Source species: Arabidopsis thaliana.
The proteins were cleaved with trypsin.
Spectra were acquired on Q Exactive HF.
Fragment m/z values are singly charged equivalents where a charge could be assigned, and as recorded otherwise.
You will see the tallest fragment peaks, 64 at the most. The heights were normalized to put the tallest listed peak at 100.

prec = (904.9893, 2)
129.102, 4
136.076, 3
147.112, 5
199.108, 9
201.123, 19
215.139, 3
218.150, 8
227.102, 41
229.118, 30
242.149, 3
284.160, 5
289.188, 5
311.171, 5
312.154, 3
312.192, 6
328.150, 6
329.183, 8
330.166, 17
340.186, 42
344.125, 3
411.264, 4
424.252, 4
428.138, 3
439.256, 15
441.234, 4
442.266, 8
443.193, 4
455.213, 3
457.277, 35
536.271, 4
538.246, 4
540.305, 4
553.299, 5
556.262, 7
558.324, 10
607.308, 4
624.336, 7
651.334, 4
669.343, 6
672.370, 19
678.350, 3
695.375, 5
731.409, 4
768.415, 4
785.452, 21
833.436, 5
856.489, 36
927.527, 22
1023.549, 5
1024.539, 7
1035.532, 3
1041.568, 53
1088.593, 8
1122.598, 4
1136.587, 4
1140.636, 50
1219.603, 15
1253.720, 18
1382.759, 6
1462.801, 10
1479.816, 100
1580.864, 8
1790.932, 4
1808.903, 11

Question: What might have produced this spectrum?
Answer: DLTPEIVNAALNTPAAAK
Reliability: very high

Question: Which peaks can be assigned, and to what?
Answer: y1-H2O at 129.102, y1 at 147.112, internal-TP at 199.108, a2 at 201.123, internal-LT at 215.139, y2 at 218.150, internal-PE at 227.102, b2 at 229.118, y3 at 289.188, internal-PAAA at 311.171, b3-H2O at 312.154, internal-LTP at 312.192, internal-TPE at 328.150, internal-LNT at 329.183, b3 at 330.166, internal-PEI at 340.186, internal-PEIV at 439.256, internal-LTPE at 441.234, y5 at 457.277, b5-H2O at 538.246, internal-PEIVN at 553.299, b5 at 556.262, y6 at 558.324, internal-PEIVNA at 624.336, b6-H2O at 651.334, b6 at 669.343, y7 at 672.370, y15-H2O++ at 731.409, b7 at 768.415, y8 at 785.452, y9 at 856.489, y10 at 927.527, y11-H2O at 1023.549, b10 at 1024.539, y11 at 1041.568, y12 at 1140.636, y13 at 1253.720, y14 at 1382.759, y15-NH3 at 1462.801, y15 at 1479.816, y16 at 1580.864